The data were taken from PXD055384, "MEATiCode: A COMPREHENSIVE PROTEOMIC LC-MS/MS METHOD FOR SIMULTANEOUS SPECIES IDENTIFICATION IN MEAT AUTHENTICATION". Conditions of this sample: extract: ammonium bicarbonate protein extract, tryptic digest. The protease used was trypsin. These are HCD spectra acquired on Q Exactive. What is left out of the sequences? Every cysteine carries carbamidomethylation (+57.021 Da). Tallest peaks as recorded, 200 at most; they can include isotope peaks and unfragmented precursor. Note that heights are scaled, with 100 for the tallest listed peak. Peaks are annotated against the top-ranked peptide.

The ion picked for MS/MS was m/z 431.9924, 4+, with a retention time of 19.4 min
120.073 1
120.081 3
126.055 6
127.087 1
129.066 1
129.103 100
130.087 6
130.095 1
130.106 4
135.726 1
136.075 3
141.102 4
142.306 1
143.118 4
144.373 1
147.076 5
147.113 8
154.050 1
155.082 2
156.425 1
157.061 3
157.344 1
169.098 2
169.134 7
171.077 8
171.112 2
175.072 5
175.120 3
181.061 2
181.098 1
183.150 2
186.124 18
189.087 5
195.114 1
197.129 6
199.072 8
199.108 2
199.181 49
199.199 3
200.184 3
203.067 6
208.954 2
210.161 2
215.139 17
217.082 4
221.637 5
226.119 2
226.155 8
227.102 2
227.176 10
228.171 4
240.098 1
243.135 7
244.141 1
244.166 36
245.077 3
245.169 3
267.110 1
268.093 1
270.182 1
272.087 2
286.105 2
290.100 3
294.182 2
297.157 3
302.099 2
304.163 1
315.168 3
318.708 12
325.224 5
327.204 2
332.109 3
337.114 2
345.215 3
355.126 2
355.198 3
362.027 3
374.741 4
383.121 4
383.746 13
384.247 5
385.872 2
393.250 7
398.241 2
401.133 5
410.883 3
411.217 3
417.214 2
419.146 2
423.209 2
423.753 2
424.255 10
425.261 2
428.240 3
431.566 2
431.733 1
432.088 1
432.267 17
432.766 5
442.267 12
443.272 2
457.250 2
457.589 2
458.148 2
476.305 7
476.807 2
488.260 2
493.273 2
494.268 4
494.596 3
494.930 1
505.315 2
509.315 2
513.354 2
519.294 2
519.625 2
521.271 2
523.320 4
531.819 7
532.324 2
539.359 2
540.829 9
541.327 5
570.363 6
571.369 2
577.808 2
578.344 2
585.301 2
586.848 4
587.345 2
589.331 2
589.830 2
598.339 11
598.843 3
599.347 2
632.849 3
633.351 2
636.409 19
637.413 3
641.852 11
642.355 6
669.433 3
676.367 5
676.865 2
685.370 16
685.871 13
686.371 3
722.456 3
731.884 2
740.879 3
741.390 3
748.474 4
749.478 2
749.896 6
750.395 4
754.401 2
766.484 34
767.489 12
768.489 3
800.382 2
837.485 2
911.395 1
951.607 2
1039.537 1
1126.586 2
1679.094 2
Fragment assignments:
  147.113 y(1)
  244.166 y(2)
  345.215 y(3)
  442.267 y(4)
  221.637 y(4)++
  570.363 y(5)
  669.433 y(6)
  766.484 y(7)
  383.746 y(7)++
  951.607 y(9)
  476.305 y(9)++
  540.829 y(10)++
  598.339 y(11)++
  641.852 y(12)++
  428.240 y(12)+++
  685.370 y(13)++
  457.250 y(13)+++
  749.896 y(14)++
  227.176 b(2)
  494.596 b(14)+++
  129.103 y(1)-H2O
  130.087 y(1)-NH3
  226.155 y(2)-H2O
  327.204 y(3)-H2O
  424.255 y(4)-H2O
  748.474 y(7)-H2O
  374.741 y(7)-H2O++
  531.819 y(10)-H2O++
  589.331 y(11)-H2O++
  632.849 y(12)-H2O++
  676.367 y(13)-H2O++
  199.181 a(2)
  147.076 SS-CO internal
  157.061 SS-H2O internal
  169.134 PV-CO internal
  171.112 PT-CO internal
  175.072 SS internal
  181.098 PT-H2O internal
  186.124 GK internal
  189.087 ES-CO internal
  197.129 PV internal
  199.072 ES-H2O internal
  199.108 PT internal
  203.067 SD internal
  215.139 LE-CO internal
  217.082 ES internal
  228.171 VK internal
  243.135 LE internal
  245.077 DE internal
  272.087 SSD-H2O internal
  290.100 SSD internal
  297.157 EGK-H2O internal
  302.099 DEG internal
  315.168 EGK internal
  325.224 KPV internal
  332.109 SDE internal
  130.106 y(1)-H2O 13C
  200.184 a(2) 13C
  244.141 LE internal 13C
  245.169 y(2) 13C
  384.247 y(7)++ 13C
  425.261 y(4)-H2O 13C
  443.272 y(4) 13C
  457.589 y(13)+++ 13C
  476.807 y(9)++ 13C
  494.930 b(14)+++ 13C
  532.324 y(10)-H2O++ 13C
  541.327 y(10)++ 13C
  571.369 y(5) 13C
  589.830 y(11)-H2O++ 13C
  598.843 y(11)++ 13C
  599.347 y(11)++ 13C2
  633.351 y(12)-H2O++ 13C
  642.355 y(12)++ 13C
  676.865 y(13)-H2O++ 13C
  685.871 y(13)++ 13C
  686.371 y(13)++ 13C2
  749.478 y(7)-H2O 13C
  750.395 y(14)++ 13C
  767.489 y(7) 13C
  768.489 y(7) 13C2
Rank 1: LLESSDEGKPVKPTPK
Estimated probability: 99%
Calculated mass: 1723.9356 Da
Error: +2.8 ppm
Explained intensity: 72%
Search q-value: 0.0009
Measured neutral mass: 1723.940 Da
Order taken from the database: G8-K9